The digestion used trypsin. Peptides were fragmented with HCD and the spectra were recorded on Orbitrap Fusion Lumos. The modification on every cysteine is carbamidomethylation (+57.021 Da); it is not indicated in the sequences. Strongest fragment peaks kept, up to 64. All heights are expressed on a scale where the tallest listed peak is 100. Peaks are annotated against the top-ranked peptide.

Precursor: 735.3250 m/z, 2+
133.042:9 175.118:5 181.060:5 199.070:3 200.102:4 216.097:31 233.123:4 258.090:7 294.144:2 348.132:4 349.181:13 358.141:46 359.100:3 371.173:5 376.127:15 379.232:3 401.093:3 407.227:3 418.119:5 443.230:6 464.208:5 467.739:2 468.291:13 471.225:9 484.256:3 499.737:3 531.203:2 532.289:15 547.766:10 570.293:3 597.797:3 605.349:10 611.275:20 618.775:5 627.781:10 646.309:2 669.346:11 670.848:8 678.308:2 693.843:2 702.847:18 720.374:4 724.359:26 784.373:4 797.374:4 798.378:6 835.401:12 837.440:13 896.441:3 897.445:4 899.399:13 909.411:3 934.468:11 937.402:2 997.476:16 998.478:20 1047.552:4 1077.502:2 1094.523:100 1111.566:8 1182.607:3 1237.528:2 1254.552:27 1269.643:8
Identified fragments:
m/z 175.118: y1
m/z 349.181: y3
m/z 464.208: y4
m/z 611.275: y5
m/z 724.359: y6
m/z 837.440: y7
m/z 997.476: y8
m/z 1094.523: y9
m/z 547.766: y9++
m/z 1254.552: y10
m/z 627.781: y10++
m/z 216.097: b2
m/z 376.127: b3
m/z 1077.502: y9-NH3
m/z 1237.528: y10-NH3
m/z 618.775: y10-H2O++
m/z 199.070: b2-NH3
m/z 359.100: b3-NH3
m/z 348.132: a3
m/z 258.090: int(CP)
m/z 371.173: int(PCI)
m/z 418.119: int(CPC)
m/z 484.256: int(PCII)
m/z 531.203: int(CPCI)
m/z 133.042: imm(C(cam))
Best hit: SQCPCIIFDSSR - 99%
Modified residues: only the fixed ones
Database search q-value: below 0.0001
Residues the ladder does not order: S1-Q2